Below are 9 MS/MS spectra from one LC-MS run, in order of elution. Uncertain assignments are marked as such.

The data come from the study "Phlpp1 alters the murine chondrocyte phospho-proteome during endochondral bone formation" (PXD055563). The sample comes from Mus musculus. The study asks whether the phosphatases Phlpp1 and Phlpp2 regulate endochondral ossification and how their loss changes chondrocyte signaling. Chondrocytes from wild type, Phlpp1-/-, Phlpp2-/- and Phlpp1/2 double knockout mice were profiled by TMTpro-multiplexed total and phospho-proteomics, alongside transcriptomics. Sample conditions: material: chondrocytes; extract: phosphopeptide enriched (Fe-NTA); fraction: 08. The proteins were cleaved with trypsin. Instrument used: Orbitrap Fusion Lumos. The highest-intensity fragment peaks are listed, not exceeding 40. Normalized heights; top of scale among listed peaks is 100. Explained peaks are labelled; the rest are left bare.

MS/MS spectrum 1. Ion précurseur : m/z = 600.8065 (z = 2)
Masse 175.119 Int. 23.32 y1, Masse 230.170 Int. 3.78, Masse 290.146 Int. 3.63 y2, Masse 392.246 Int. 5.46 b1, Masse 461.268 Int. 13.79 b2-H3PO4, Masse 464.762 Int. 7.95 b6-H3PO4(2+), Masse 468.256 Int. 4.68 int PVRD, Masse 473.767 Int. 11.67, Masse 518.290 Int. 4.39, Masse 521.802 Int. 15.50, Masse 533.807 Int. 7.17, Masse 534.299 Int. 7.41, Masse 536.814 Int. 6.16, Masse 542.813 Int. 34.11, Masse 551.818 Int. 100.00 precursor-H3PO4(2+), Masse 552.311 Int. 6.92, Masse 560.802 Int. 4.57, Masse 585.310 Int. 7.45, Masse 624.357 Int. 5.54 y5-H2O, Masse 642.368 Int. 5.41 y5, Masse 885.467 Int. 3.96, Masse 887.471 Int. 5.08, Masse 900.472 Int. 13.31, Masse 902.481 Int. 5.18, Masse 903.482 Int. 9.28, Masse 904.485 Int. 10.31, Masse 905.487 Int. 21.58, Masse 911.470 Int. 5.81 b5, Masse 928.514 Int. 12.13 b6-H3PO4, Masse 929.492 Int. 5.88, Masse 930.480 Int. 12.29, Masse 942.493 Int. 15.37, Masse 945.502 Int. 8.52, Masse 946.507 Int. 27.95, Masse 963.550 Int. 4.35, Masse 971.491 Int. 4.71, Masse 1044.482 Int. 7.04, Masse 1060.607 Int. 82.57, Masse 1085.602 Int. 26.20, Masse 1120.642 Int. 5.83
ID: [+304.2071]-SS[+79.9663]PVRDR
ID confidence: 98%
Not ruled out: none
Calculated mass: 1199.5984 Da
Bonds covered: 4 of 6
Species: Mus musculus

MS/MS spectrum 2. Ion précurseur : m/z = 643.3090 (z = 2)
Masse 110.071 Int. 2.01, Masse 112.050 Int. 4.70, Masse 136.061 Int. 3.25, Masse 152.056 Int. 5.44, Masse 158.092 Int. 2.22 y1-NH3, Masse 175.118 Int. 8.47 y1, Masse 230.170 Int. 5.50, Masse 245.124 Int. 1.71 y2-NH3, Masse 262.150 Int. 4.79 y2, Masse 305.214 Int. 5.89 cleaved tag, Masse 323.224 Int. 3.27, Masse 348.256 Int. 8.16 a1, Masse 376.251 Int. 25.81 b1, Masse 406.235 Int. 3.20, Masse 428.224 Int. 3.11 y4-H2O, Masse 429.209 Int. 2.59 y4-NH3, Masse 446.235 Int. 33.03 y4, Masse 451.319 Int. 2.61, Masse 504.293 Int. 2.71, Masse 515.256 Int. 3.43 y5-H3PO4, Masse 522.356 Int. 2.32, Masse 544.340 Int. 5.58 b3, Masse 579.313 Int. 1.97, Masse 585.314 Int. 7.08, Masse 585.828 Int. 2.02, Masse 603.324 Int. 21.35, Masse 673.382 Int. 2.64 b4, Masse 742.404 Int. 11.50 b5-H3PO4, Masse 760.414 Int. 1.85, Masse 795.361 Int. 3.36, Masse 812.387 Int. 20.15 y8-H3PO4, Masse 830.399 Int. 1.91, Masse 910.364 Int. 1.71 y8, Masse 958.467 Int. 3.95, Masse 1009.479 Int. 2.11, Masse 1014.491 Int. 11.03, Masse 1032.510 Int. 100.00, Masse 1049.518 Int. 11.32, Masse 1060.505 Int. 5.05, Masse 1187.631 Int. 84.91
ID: [+304.2071]-APAES[+79.9663]PSSR
ID confidence: 99%
Not ruled out: none
Calculated mass: 1284.6036 Da
Bonds covered: 6 of 8
Species: Mus musculus

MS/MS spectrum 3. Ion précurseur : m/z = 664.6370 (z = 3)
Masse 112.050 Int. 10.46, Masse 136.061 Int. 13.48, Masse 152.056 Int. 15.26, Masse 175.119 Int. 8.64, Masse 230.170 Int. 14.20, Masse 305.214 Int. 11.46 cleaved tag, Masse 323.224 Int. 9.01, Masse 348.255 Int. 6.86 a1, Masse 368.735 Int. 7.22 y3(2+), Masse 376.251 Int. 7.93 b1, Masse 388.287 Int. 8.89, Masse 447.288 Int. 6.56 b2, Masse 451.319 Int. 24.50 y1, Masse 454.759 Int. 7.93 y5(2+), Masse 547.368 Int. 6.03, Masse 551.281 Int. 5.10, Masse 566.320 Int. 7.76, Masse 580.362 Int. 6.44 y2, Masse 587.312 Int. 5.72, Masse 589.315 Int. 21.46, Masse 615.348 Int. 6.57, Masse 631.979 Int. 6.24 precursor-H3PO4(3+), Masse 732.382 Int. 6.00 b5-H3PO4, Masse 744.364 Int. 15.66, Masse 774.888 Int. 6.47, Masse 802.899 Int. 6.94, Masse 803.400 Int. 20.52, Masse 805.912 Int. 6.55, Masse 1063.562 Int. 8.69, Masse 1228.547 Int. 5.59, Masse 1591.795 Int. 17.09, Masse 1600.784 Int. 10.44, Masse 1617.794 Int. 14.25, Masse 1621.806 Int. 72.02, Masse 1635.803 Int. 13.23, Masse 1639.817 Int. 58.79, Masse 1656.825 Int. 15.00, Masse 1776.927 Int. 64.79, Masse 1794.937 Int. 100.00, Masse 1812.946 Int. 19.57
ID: [+304.2071]-AASS[+79.9663]ESS[+79.9663]GDREK[+304.2071]
ID confidence: 25%
Not ruled out: [+304.2071]-AASS[+79.9663]ES[+79.9663]SGDREK[+304.2071] - 20%; [+304.2071]-AAS[+79.9663]SESS[+79.9663]GDREK[+304.2071] - 15%; [+304.2071]-AAS[+79.9663]SES[+79.9663]SGDREK[+304.2071] - 15%
Positional isomers that this scan does not fully resolve.

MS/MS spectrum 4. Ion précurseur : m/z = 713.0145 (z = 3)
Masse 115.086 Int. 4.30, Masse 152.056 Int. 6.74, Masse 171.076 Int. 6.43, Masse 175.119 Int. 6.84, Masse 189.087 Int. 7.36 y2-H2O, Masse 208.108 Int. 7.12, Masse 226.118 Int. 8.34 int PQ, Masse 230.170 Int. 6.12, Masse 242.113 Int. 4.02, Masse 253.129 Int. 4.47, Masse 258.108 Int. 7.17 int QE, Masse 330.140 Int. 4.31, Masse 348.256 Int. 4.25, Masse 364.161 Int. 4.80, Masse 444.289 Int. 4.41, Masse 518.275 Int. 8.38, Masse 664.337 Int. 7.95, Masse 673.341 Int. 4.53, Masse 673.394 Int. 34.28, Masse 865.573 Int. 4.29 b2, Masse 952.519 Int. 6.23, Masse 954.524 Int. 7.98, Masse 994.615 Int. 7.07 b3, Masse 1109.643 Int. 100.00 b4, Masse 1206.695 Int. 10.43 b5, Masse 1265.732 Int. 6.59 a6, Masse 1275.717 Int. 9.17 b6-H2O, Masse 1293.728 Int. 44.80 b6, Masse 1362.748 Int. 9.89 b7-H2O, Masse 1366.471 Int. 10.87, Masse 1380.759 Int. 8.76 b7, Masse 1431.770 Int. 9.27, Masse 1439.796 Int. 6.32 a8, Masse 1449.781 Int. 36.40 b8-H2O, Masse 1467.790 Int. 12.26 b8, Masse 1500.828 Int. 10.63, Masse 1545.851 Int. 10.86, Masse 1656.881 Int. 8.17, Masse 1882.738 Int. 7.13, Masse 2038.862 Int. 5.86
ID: [+304.2071]-K[+304.2071]QEDPSSSPQAS[+79.9663]TS
ID confidence: 55%
Not ruled out: [+304.2071]-K[+304.2071]QEDPSSSPQAST[+79.9663]S - 25%; [+304.2071]-K[+304.2071]QEDPSSS[+79.9663]PQASTS - 10%; [+304.2071]-K[+304.2071]QEDPSSSPQASTS[+79.9663] - 5%
Positional isomers that this scan does not fully resolve.
Species: Mus musculus

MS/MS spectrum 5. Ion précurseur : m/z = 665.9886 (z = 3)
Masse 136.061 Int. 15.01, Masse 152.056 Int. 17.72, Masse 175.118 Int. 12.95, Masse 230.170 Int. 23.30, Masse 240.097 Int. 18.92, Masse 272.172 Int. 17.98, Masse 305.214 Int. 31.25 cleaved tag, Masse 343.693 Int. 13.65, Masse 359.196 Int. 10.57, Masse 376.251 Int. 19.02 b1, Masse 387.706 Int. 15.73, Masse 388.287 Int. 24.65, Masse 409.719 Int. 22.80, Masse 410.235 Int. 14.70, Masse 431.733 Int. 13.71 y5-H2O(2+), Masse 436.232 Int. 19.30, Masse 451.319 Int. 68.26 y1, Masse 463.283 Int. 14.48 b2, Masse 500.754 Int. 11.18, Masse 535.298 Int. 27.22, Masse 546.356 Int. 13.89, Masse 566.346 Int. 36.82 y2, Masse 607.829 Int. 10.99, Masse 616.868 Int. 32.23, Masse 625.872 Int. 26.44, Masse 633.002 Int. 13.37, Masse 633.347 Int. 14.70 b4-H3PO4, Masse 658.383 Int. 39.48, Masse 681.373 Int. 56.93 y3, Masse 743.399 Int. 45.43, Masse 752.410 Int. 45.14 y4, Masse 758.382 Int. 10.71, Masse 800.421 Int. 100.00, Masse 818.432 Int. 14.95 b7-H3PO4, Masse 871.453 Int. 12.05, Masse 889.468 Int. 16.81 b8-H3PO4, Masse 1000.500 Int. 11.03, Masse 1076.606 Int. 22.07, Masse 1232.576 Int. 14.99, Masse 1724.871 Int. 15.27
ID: [+304.2071]-ASTS[+79.9663]AGGAEQADDK[+304.2071]
ID confidence: 60%
Not ruled out: [+304.2071]-AST[+79.9663]SAGGAEQADDK[+304.2071] - 40%
Positional isomers that this scan does not fully resolve.
Species: Mus musculus

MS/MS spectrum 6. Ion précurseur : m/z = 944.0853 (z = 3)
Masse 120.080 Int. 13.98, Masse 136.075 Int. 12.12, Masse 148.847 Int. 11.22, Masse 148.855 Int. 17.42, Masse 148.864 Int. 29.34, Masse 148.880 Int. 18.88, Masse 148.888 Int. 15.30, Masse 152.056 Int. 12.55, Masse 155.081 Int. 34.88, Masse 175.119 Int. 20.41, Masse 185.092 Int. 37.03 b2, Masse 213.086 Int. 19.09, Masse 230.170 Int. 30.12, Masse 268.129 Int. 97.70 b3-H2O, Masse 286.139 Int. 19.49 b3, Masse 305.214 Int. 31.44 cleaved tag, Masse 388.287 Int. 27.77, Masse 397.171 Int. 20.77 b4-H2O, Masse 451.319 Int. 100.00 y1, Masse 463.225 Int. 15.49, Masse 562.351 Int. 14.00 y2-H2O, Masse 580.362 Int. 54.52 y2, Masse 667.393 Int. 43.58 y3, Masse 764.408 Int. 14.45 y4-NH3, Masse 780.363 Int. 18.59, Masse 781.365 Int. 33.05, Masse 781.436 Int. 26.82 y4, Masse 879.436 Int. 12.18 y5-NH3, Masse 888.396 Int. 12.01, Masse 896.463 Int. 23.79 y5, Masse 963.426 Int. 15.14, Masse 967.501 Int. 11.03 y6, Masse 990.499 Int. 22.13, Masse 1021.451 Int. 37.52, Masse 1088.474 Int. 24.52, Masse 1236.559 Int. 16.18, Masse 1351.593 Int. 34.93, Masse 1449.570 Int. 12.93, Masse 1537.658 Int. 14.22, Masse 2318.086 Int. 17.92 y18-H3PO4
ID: [+42.0106]-AATEPPS[+79.9663]LREQAEMDDADNSEK[+304.2071]
ID confidence: 90%
Not ruled out: none
Calculated mass: 2829.2337 Da
Bonds covered: 8 of 21

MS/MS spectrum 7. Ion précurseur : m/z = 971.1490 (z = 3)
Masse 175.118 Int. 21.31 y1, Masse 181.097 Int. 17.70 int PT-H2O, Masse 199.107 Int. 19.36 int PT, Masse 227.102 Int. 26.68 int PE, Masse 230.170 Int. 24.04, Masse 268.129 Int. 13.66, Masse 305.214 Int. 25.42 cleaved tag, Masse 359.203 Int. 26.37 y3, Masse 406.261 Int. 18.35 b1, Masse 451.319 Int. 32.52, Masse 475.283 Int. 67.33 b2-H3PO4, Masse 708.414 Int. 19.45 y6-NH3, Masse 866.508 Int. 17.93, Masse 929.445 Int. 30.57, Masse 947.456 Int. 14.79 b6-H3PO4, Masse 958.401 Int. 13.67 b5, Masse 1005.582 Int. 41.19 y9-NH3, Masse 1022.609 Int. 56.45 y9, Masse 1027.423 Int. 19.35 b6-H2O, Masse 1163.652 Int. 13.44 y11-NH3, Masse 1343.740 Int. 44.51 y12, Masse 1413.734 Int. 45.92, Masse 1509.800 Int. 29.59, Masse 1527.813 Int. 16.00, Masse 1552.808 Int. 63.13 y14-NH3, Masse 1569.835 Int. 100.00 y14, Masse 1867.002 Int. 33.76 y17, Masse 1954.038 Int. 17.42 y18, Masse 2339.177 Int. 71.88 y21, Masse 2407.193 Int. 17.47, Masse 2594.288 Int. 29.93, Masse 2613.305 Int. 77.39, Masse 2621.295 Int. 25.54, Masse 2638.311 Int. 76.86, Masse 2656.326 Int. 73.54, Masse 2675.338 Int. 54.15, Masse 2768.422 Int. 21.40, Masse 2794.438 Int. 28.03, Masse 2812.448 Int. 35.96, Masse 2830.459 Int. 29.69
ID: [+304.2071]-TS[+79.9663]PC[+57.0215]QSPTVPEYSAPSLPIRPSR
ID confidence: 90%
Not ruled out: none
Calculated mass: 2910.4271 Da
Bonds covered: 9 of 22
Species: Mus musculus

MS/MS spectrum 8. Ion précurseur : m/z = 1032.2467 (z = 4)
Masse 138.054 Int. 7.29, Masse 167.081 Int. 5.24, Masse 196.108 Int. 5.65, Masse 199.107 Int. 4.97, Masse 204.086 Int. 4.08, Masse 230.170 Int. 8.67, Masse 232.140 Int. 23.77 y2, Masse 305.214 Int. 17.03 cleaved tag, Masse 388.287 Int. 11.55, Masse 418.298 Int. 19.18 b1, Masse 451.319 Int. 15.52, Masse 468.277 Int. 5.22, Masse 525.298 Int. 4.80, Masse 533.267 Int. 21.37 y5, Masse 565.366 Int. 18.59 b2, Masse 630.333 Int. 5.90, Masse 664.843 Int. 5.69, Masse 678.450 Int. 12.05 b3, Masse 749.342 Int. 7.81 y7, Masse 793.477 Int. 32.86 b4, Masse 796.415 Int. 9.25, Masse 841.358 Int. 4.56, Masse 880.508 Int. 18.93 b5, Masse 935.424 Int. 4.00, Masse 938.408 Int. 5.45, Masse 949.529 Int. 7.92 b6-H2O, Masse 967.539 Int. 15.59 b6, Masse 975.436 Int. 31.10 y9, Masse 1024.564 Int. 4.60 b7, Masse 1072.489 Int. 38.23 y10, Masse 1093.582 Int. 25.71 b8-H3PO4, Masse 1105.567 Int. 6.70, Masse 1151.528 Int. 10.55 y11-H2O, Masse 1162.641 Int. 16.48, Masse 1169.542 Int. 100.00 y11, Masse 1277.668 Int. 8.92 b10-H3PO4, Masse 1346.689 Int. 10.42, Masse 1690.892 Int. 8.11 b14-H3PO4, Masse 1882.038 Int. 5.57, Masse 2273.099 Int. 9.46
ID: [+304.2071]-LFLDSSGS[+79.9663]PSSLNVTEETM[+15.9949]K[+304.2071]EPPPETDSVDGR
ID confidence: 85%
Not ruled out: [+304.2071]-LFLDSSGSPS[+79.9663]SLNVTEETM[+15.9949]K[+304.2071]EPPPETDSVDGR - 10%
Positional isomers that this scan does not fully resolve.
Calculated mass: 4124.9634 Da
Bonds covered: 13 of 31
Species: Mus musculus

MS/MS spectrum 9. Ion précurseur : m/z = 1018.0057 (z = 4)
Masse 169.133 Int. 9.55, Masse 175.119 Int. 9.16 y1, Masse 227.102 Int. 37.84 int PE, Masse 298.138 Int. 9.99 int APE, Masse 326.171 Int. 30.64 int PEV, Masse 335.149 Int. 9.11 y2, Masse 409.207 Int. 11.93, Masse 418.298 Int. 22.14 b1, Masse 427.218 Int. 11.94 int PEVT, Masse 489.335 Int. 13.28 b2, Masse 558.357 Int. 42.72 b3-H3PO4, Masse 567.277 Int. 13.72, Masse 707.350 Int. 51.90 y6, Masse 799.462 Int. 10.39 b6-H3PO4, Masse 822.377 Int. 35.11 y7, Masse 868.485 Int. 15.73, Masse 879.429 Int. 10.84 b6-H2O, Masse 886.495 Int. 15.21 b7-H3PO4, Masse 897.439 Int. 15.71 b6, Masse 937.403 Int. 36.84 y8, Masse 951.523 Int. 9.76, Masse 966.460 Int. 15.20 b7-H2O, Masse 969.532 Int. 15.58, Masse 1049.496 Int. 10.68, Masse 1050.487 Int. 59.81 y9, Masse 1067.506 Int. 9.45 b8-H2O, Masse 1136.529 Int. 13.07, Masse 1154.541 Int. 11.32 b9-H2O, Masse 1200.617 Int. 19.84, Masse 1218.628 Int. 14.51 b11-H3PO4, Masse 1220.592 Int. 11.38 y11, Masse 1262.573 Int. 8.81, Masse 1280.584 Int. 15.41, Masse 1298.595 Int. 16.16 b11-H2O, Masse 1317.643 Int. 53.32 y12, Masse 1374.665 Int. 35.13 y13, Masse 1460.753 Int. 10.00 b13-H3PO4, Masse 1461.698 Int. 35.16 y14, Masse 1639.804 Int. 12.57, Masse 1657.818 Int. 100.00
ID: [+304.2071]-LAS[+79.9663]PSGSTSSGLEVVAPEVTSAPVSGPGILDDSATIC[+57.0215]R
ID confidence: 90%
Not ruled out: none
Calculated mass: 4067.9935 Da
Bonds covered: 13 of 37
Species: Mus musculus